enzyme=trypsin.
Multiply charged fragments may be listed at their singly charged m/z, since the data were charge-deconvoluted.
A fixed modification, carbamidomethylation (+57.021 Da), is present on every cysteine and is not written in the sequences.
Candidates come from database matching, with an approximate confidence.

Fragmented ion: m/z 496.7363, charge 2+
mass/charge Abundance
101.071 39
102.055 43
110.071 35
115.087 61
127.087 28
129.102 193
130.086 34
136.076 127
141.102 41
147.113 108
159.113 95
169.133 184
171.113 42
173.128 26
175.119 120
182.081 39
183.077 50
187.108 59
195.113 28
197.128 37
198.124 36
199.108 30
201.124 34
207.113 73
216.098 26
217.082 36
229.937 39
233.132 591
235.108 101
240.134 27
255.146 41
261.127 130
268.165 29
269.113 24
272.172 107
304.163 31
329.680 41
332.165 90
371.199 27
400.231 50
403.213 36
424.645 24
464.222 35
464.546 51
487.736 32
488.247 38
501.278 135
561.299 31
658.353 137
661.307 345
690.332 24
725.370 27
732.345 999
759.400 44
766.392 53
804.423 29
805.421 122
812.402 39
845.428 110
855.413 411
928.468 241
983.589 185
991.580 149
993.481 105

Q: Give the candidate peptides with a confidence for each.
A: M[+15.9949]IACTQPR
Certainty: 99%

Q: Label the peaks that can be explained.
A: immonium Q 101.071, y_1 175.119, b_2-CH4SO 197.128, a_2 233.132, y_2-NH3 255.146, b_2 261.127, b_3-CH4SO 268.165, y_2 272.172, b_3 332.165, y_3 400.231, p-H2O(2+) 487.736, y_4 501.278, y_5 661.307, y_6 732.345, y_7 845.428

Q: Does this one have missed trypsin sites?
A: Zero missed sites.